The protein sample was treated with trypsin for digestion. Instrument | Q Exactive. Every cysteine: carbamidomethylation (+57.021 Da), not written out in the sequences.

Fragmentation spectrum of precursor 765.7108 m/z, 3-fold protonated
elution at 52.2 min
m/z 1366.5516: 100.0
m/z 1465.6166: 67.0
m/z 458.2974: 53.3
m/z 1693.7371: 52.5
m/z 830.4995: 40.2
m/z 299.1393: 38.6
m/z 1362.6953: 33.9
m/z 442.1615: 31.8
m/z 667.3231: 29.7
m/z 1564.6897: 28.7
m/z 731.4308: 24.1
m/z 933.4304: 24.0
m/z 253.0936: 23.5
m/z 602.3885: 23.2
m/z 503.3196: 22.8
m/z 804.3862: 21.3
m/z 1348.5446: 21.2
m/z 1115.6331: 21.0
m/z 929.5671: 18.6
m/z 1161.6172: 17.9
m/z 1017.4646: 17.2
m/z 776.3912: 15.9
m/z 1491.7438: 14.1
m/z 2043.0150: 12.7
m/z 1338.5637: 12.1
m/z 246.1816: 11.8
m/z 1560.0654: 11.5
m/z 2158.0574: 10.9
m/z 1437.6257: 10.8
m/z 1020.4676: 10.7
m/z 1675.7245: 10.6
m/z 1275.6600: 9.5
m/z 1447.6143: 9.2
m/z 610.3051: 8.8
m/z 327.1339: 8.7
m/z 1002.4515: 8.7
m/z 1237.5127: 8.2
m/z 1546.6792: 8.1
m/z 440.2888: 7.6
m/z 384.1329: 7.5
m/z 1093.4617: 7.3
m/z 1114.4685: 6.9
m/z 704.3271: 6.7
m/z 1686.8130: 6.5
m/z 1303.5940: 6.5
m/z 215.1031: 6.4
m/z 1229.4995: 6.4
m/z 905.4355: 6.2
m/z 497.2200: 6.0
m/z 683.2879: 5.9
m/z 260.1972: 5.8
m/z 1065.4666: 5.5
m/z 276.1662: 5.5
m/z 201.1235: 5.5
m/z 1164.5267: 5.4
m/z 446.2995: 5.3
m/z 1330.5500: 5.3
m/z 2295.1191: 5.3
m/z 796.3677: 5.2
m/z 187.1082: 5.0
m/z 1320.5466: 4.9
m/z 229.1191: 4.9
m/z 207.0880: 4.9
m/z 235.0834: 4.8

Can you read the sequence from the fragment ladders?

Precursor m/z 765.7108, charge 3+, neutral mass 2294.111 Da.

y series from the C-terminal end, starting value H2O + H+ (19.018):
y2 246.1816: +227.1638 = a gap that fits K + V (order open)
y4 446.2995: +200.1179 = a gap that fits L/I + S, or T + V (order open)
y5 503.3196: +57.0201 = G
y6 602.3885: +99.0689 = V
y7 731.4308: +129.0423 = E
y8 830.4995: +99.0687 = V
y9 929.5671: +99.0676 = V
y? 1115.6331: +186.0660 = a gap that fits W, or A + D, or E + G (order open)
y? 1275.6600: +160.0269 = C(+57.02)
y? 1362.6953: +87.0353 = S
y? 1491.7438: +129.0485 = E
y? 2043.0150: +551.2712 = an unassigned stretch
y? 2158.0574: +115.0424 = tentatively D
From the last y ion to the whole peptide (MH+): 137.06 = H

b series, read from the N-terminus, starting from a proton (1.007):
b2 253.0936: +252.0863 = a gap that fits D + H (order open)
b3 384.1329: +131.0393 = M
b4 497.2200: +113.0871 = L/I
b5 610.3051: +113.0851 = L/I
b6 667.3231: +57.0180 = G
b7 804.3862: +137.0631 = H
b8 933.4304: +129.0442 = E
b9 1020.4676: +87.0372 = S
b11 1237.5127: +217.0451 = a gap that fits C(+57.02) + G (order open)
b12 1366.5516: +129.0389 = E
b13 1465.6166: +99.0650 = V
b14 1564.6897: +99.0731 = V
b15 1693.7371: +129.0474 = E

Across the two ladders, b 1237.5127 to the complement of y 1115.6331: 57.02 = G

Combined: H<gap 115.0424>MLLGHESCGEVVEVG<gap 200.1179><gap 227.1638>. These steps give only the mass of each gap. L is written for L/I.

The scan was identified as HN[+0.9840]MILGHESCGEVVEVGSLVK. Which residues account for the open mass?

115.0424 Da is N[+0.9840], whose residues add up to 115.027.
200.1179 Da is SL, whose residues add up to 200.116.
227.1638 Da is VK, whose residues add up to 227.163.
Whole peptide: calculated 2294.104 Da, measured 2294.111.

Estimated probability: 0.98
Fragment matches: int(SL) = 201.12, int(EV) = 229.12, b2-18 = 235.08, y2 = 246.18, b2 = 253.09, b3 = 384.13, y4 = 446.30, b4 = 497.22, y5 = 503.32, y6 = 602.39, b5 = 610.31, b6 = 667.32, y7 = 731.43, a7 = 776.39, b7 = 804.39, y8 = 830.50, a8 = 905.44, y9 = 929.57, b8 = 933.43, b9-18 = 1002.45, b9 = 1020.47, y11 = 1115.63, b11 = 1237.51, y12 = 1275.66, a12 = 1338.56, b12-18 = 1348.54, y13 = 1362.70, b12 = 1366.55, a13 = 1437.63, b13-18 = 1447.61, b13 = 1465.62, y14 = 1491.74, b14-18 = 1546.68, b14 = 1564.69, b15-18 = 1675.72, b15 = 1693.74, y19 = 2043.02, y20 = 2158.06, prec = 2295.12